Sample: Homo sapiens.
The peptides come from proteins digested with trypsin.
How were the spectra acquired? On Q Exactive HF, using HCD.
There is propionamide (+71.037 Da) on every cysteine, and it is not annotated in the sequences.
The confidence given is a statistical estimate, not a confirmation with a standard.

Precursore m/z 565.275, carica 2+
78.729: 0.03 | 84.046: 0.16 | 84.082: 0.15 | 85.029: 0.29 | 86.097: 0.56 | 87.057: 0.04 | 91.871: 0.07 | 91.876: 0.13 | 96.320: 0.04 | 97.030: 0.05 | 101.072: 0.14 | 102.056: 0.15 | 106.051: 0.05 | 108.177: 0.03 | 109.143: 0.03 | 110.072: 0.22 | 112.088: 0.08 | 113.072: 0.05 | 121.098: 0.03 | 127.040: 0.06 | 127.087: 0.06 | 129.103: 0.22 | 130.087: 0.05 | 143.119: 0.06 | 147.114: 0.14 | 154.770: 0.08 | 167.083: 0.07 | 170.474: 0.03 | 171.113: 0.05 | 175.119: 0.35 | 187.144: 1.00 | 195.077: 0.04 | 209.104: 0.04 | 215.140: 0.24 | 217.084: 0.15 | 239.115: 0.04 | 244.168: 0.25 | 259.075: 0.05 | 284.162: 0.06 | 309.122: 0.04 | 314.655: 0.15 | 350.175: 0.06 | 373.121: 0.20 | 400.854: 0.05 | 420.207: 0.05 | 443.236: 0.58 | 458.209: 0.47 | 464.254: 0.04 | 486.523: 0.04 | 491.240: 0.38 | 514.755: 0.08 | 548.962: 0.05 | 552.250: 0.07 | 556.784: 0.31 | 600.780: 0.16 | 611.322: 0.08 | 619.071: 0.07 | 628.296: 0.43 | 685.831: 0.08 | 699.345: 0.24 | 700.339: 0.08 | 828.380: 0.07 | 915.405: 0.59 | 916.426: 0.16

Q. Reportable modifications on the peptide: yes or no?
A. Nope.

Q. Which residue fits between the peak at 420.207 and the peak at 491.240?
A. That is a gap of 71.033, so it matches alanine (A) (residue mass 71.037).

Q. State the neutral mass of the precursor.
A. Applying (m/z − 1.00728) × 2 yields 1128.535 Da.

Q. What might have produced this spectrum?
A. TLSEAHAACR
Probability: 99%

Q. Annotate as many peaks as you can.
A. {"immonium E-H2O": 84.046, "immonium L/I": 86.097, "immonium E": 102.056, "immonium H": 110.072, "immonium R-NH3": 112.088, "y1": 175.119, "a2": 187.144, "int(AH)": 209.104, "b2": 215.140, "int(SE)": 217.084, "b3-H2O": 284.162, "y5^2+": 314.655, "y6^2+": 350.175, "y3": 420.207, "y8^2+": 458.209, "y4": 491.240, "y9^2+": 514.755, "y5": 628.296, "y6": 699.345, "y7": 828.380, "y8": 915.405}

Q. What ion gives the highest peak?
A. m/z 187.144 = a2; the first 2 residues (TL), charge 1+, minus CO.

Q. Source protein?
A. Hyaluronan and proteoglycan link protein 2 (HAPLN2, Q9GZV7), residues 257 to 266.

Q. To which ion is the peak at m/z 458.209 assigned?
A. It is y8^2+ at m/z 458.209: the last 8 residues (SEAHAACR), charge 2+.

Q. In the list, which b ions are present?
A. b2.